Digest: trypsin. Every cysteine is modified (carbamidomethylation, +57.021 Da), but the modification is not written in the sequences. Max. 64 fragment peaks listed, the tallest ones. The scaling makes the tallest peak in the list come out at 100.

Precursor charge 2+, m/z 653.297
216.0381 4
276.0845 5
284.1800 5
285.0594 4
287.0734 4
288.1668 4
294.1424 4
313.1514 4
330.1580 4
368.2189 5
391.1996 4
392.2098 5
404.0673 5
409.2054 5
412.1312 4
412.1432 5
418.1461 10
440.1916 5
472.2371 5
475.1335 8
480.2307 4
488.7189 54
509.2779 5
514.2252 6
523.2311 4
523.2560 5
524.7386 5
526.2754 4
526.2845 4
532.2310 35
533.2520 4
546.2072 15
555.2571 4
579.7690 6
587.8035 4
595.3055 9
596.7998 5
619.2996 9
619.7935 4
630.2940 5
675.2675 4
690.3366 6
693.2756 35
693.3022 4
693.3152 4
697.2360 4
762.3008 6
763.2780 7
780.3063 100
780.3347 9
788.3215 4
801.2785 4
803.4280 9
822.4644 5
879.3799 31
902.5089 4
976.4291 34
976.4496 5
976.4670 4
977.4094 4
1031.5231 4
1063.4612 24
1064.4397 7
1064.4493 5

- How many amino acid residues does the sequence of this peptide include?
  10 residues.

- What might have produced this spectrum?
  ELSPVSFQY(+79.97)R, very high

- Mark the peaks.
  {"y2": 418.15, "y3": 546.21, "y4": 693.28, "y5": 780.31, "y6": 879.38, "y6^2": 440.19, "y7": 976.43, "y7^2": 488.72, "y8": 1063.46, "y8^2": 532.23, "b5": 526.28, "y4-H2O": 675.27, "y5-H2O": 762.30, "y5-NH3": 763.28, "y8-H2O^2": 523.23, "y9-H2O^2": 579.77, "b4-H2O": 409.21, "b6-H2O": 595.31}

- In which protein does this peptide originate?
  RWD domain-containing protein 4 (RWDD4, Q6NW29), residues 26 to 35.